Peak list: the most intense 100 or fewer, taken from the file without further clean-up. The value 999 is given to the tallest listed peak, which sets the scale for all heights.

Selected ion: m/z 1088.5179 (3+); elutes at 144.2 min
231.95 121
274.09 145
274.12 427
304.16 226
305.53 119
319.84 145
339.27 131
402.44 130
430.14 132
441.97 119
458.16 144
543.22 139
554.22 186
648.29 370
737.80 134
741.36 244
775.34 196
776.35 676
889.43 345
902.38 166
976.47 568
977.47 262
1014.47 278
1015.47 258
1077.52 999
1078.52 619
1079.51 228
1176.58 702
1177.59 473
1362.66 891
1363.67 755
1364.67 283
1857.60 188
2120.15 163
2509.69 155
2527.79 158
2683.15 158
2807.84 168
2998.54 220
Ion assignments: 304.16 is y2, 648.29 is y5, 776.35 is y6, 889.43 is y7, 976.47 is y8, 1077.52 is y9, 1176.58 is y10, 1362.66 is y11, 274.12 is b2, 543.22 is b5, 1014.47 is b9, 430.14 is internal C(+57.02)PGD, 458.16 is internal NNND, 977.47 is y8 M+1, 1015.47 is b9 M+1, 1078.52 is y9 M+1, 1177.59 is y10 M+1, 1363.67 is y11 M+1, 1364.67 is y11 M+2
Peptide call: IC(+57.02)PGDPNFIGFINNNDIWVTSIQTNEER (confidence 0.90)
Theoretical neutral mass: 3262.5353 Da
Share of listed intensity explained: 72%
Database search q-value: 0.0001
Protein: dipeptidyl-peptidase IV (DPP9, A0A671VDL2)
Location: 258-285
Taxon: Sparus aurata
Order taken from the database: I1-C2, P3-D5, P6-I9, G10-I17, T24-E26, E27-R28

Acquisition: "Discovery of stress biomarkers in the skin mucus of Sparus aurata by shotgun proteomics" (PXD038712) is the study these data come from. The sample material stems from Sparus aurata. Recorded for this sample: material: skin mucus; treatment: hypoxia. Digestion was done with trypsin. Instrument | Q Exactive.